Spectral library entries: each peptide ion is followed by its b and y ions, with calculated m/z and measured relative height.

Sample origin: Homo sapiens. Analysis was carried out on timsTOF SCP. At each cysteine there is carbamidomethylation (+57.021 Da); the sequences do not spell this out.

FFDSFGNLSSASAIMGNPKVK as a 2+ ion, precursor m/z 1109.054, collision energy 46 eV
1289.688 0.329 y13; 928.420 0.439 b8;
773.434 0.561 y7; 642.393 0.488 y6;
585.372 0.500 y5; 497.203 0.683 b4;
471.329 0.573 y4; 410.171 1.000 b3;
295.144 0.488 b2

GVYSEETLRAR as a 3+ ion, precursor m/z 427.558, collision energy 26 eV
961.506 0.311 y8; 879.409 0.178 b8;
745.432 0.162 y6; 616.389 0.344 y5;
562.788 0.257 y9^2; 515.341 0.104 y4;
481.257 1.000 y8^2; 437.741 0.378 y7^2;
402.257 0.220 y3; 373.219 0.253 y6^2;
308.698 0.299 y5^2

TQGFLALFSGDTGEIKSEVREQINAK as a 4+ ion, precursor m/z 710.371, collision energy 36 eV
1301.717 0.097 y11; 1146.595 0.340 y21^2;
1054.535 0.670 y19^2; 990.999 0.748 b19^2;
981.000 0.398 y18^2; 957.548 0.544 y8;
937.484 0.563 y17^2; 908.974 0.602 y16^2;
858.479 0.087 y7; 851.460 0.689 y15^2;
800.936 0.816 y14^2; 772.426 0.486 y13^2;
731.409 0.835 b7; 707.904 0.719 y12^2;
702.378 1.000 y6; 651.362 0.748 y11^2;
618.325 0.408 b6; 587.315 0.913 y10^2;
573.336 0.437 y5; 547.287 0.243 b5;
543.799 0.612 y9^2; 479.277 0.796 y8^2;
445.277 0.456 y4; 332.193 0.913 y3;
287.171 0.350 y5^2; 287.135 0.204 b3;
230.114 0.447 b2

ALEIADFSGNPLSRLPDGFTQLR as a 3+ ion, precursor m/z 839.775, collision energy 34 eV
1102.577 0.194 y20^2; 1046.563 0.138 y9;
1046.035 0.154 y19^2; 953.003 0.271 y17^2;
933.479 0.215 y8; 879.468 0.360 y16^2;
847.420 0.134 b8; 841.449 0.206 b16^2;
836.426 0.247 y7; 835.952 0.296 y15^2;
792.923 0.174 b15^2; 750.420 0.121 y13^2;
736.381 0.304 b14^2; 721.399 0.194 y6;
645.352 0.312 y11^2; 613.319 0.231 b6;
601.836 0.186 y10^2; 517.309 0.215 y4;
498.292 0.239 b5; 467.243 0.385 y8^2;
427.255 0.219 b4; 314.171 1.000 b3

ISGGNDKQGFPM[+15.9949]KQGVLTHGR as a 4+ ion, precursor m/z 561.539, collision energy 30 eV
995.574 0.211 y9; 867.480 0.406 y8;
850.457 0.571 y15^2; 739.421 0.531 y7;
672.331 0.451 b7; 620.335 0.737 y11^2;
583.331 1.000 y5; 571.809 0.349 y10^2;
498.291 0.246 y9^2; 470.247 0.594 y4;
434.243 0.131 y8^2; 429.209 0.137 b5;
369.199 0.274 y3; 232.140 0.292 y2

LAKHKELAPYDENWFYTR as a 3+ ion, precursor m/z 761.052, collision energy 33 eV
1293.553 0.090 y9; 1130.490 0.430 y8;
1049.013 0.470 y16^2; 1015.463 0.230 y7;
916.436 0.530 y14^2; 891.541 0.410 b8;
886.421 0.230 y6; 848.428 0.440 b14^2;
820.504 0.390 b7; 772.378 0.440 y5;
755.388 1.000 b13^2; 731.325 0.950 y11^2;
707.420 0.640 b6; 698.367 0.930 b12^2;
695.807 0.840 y10^2; 647.280 0.400 y9^2;
633.846 0.840 b11^2; 586.298 0.560 y4;
578.377 0.560 b5; 576.332 0.490 b10^2;
494.801 0.760 b9^2; 450.282 0.810 b4;
446.274 0.590 b8^2; 443.714 0.660 y6^2;
439.230 0.380 y3; 410.756 0.790 b7^2;
386.692 0.530 y5^2; 313.223 0.720 b3;
276.167 0.590 y2

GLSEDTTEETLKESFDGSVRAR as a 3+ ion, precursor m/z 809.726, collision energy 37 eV
1129.033 0.688 y20^2; 1085.517 0.522 y19^2;
1020.995 0.109 y18^2; 994.506 0.391 y9;
963.482 0.326 y17^2; 912.958 0.326 y16^2;
862.434 0.449 y15^2; 797.913 0.725 y14^2;
733.392 0.602 y13^2; 717.336 0.138 b13^2;
704.310 0.341 b7; 682.868 0.515 y12^2;
645.379 1.000 y6; 626.326 0.449 y11^2;
603.262 0.188 b6; 562.278 0.420 y10^2;
502.214 0.290 b5; 497.757 0.515 y9^2;
402.257 0.775 y3; 387.187 0.529 b4;
380.707 0.898 y7^2; 323.193 0.797 y6^2;
258.145 0.985 b3